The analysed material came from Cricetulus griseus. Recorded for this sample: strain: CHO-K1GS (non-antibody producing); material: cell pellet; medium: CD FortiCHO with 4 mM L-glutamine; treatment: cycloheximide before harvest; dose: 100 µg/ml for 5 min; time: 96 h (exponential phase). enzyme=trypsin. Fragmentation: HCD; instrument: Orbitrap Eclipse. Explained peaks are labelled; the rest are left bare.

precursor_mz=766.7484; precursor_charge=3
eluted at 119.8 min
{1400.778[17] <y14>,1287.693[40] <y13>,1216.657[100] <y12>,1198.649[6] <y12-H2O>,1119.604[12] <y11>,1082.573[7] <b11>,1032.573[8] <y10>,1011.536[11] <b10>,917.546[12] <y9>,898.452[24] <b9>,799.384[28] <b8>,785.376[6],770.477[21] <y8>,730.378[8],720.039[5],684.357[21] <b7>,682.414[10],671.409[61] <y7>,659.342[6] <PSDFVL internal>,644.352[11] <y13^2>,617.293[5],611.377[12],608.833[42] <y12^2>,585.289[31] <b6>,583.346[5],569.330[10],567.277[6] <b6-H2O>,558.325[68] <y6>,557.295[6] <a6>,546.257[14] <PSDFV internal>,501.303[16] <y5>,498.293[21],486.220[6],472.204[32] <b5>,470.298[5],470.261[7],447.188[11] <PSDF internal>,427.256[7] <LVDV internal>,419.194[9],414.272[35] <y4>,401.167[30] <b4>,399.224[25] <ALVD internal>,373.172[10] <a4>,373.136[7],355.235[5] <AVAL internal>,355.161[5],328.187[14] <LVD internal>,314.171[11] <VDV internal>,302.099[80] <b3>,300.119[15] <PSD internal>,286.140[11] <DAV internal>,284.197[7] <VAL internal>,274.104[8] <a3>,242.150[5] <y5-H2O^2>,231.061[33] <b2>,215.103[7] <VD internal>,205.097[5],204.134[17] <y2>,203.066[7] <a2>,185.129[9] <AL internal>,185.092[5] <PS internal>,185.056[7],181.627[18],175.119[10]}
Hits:
  DDAVALVDVIAPSDFVLGSPIGK (prob. 99%)
PTMs: none
Elemental formula: C104H168N24O34
Precursor error: +3.4 ppm
Explained intensity: 86%
Source protein: Peroxisomal acyl-coenzyme A oxidase 3 (Acox3, A0A9J7EZI5)
Residues: 737-759
Measured neutral mass: 2297.223 Da